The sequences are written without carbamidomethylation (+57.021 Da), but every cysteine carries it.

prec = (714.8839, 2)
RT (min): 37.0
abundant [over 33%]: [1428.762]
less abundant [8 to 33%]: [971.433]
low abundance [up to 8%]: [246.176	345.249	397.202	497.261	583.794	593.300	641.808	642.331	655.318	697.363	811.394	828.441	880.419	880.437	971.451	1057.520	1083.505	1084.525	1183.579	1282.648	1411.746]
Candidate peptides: {"RPVENTNCLVVK": "secure, 99%"}
Elemental formula: C60H105N19O19S
Monoisotopic mass: 1427.7555 Da
Error: -1.6 ppm
Explained intensity: 81%
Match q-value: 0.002
From protein: Lipoprotein (CCNA_03313, A0A0H3CC11)
Observed mass: 1427.753 Da
Termini: one end was not made by the enzyme
Order not shown by the fragments: R1-T6
Ions assigned:
345.249	y3
397.202	b7-H2O(2+)
583.794	b10-NH3(2+)
697.363	b6
811.394	b7
971.433	b8
1084.525	b9
1183.579	b10
1282.648	b11
1428.762	parent

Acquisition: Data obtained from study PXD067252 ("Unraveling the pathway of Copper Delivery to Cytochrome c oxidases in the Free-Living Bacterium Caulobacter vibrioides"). The sample comes from Caulobacter vibrioides NA1000. The peptides come from proteins digested with trypsin. What were the spectra measured on? timsTOF Pro.